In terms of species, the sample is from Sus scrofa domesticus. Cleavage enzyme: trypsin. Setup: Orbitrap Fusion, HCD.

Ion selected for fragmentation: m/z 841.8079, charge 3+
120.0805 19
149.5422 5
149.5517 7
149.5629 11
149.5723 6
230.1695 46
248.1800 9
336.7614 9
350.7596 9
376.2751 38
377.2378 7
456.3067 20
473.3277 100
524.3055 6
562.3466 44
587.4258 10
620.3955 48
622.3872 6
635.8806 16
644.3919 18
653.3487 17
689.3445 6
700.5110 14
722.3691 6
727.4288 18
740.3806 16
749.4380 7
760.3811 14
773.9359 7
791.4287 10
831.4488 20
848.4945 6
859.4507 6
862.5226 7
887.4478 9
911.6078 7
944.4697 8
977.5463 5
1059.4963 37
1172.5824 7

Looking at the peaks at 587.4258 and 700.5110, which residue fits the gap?
Spacing 113.0852 -> leucine or isoleucine (L/I), residue mass 113.0841.

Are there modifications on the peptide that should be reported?
Yes, it has a TMT 6/10/11-plex tag on the N-terminus, a TMT 6/10/11-plex tag on K1 and a TMT 6/10/11-plex tag on K15.

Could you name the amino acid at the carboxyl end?
Lysine (K)

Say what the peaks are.
120.0805 = Imm-F; 230.1695 = whole tag; 350.7596 = b2^2; 376.2751 = y1; 456.3067 = b4^2; 562.3466 = b6^2; 587.4258 = b1; 620.3955 = y3; 635.8806 = b7^2; 700.5110 = b2; 749.4380 = y4; 773.9359 = b9^2; 831.4488 = b10^2; 862.5226 = y5; 911.6078 = b4; 977.5463 = y6

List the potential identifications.
(+229.16)-K(+229.16)IPNPDFFEDLEPFK(+229.16)
Assignment confidence: 98%

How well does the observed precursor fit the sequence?
The deviation from the calculated m/z of 841.8083 is -0.4 ppm.

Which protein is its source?
Calnexin (CANX, A0A8D1CNX4), residues 402 to 416 (other genes whose proteins hold it: 6).